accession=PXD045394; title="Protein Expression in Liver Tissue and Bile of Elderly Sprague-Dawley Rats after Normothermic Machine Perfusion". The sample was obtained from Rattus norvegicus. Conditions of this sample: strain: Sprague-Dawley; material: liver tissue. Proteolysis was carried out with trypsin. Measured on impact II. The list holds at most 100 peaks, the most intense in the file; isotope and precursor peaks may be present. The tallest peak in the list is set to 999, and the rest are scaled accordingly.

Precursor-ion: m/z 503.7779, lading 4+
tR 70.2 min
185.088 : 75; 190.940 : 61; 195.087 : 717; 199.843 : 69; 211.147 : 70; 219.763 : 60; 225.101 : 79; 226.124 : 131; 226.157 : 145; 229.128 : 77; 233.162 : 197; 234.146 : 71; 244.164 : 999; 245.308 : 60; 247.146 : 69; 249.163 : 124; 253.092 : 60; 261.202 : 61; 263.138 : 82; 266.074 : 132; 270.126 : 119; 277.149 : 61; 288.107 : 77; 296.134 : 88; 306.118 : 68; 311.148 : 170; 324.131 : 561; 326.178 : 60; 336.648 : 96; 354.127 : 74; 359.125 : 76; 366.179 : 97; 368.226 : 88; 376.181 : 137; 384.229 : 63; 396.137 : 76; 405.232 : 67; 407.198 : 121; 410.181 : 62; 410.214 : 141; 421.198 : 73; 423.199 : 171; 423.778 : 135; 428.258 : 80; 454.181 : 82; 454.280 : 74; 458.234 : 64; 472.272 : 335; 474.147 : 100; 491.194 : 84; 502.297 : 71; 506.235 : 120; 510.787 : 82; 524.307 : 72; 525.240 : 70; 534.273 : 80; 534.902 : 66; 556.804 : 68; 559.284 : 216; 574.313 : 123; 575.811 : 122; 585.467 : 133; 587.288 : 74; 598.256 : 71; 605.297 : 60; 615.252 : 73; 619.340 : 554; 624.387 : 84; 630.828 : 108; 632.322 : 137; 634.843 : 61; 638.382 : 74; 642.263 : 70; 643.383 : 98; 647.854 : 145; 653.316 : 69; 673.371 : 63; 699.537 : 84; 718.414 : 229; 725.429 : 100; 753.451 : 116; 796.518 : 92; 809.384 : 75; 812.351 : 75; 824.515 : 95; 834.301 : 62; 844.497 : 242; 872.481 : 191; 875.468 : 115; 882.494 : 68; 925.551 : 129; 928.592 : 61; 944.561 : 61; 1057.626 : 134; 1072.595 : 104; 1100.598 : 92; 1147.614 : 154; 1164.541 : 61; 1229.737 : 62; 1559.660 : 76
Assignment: GHEVTVLRPSAFVFLDPK
Match confidence: 90%
Modifications: none | Formula: C94H146N24O25 | Calculated monoisotopic mass: 2011.0891 Da | Precursor mass error: -3.3 ppm | Explained intensity: 39% | Backbone bonds with an ion: 8 of 17 | Organism: Rattus norvegicus | Precursor neutral mass: 2011.082 Da | Stretches of unproven order: G1-H2, T5-A11, L15-D16, P17-K18
Fragment ions: {"195.087": "b2", "226.157": "y2-H2O", "244.164": "y2", "296.134": "a3", "306.118": "b3-H2O", "324.131": "b3", "366.179": "internal HEV", "423.199": "b4", "454.280": "internal LRPS", "472.272": "y4", "506.235": "b5-H2O", "574.313": "b11(2+)", "605.297": "b6-H2O", "619.340": "y5", "647.854": "b12(2+)", "718.414": "y6", "875.468": "b8-NH3", "1147.614": "b11"}